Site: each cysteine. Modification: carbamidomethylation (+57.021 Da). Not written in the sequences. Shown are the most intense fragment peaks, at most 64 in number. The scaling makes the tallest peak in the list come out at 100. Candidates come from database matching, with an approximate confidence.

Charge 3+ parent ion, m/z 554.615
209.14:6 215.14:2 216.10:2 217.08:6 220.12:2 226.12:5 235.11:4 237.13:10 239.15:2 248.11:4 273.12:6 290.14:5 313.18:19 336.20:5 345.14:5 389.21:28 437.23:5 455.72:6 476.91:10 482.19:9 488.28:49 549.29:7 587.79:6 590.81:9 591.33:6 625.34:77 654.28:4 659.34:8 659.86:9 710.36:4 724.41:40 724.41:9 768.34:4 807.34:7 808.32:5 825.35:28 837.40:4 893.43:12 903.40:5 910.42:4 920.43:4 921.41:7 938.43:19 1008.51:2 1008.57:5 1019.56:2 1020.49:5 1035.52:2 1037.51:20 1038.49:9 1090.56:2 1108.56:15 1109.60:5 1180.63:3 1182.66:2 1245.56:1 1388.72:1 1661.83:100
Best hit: TDQHATNGIVHVVDR
ID confidence: high
Lower-ranked matches: n/a
Formula: C69H112N24O24 | Monoisotopic mass: 1660.8281 Da | Bond coverage: 10 of 14 | Observed mass: 1660.823 Da
Explained peaks: [(216.10, "internal-TN"), (217.08, "b2"), (237.13, "internal-VH"), (273.12, "y2-NH3"), (313.18, "y5++"), (336.20, "internal-VHV"), (345.14, "b3"), (389.21, "y3"), (482.19, "b4"), (488.28, "y4"), (587.79, "b11++"), (590.81, "y11++"), (625.34, "y5"), (654.28, "b6"), (724.41, "y6"), (807.34, "b8-H2O"), (808.32, "b8-NH3"), (825.35, "b8"), (920.43, "b9-H2O"), (921.41, "b9-NH3"), (938.43, "b9"), (1008.57, "y9"), (1020.49, "b10-NH3"), (1037.51, "b10"), (1109.60, "y10"), (1180.63, "y11"), (1661.83, "precursor")]

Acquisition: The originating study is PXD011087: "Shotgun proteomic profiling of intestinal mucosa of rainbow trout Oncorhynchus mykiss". Taxon: Oncorhynchus mykiss. Sample conditions: material: posterior intestinal mucosa; treatment: mock exposure (sterile tryptic soya broth); time: 3 days post exposure; extract: FASP tryptic digest. Digest: trypsin. MS used: TripleTOF 5600.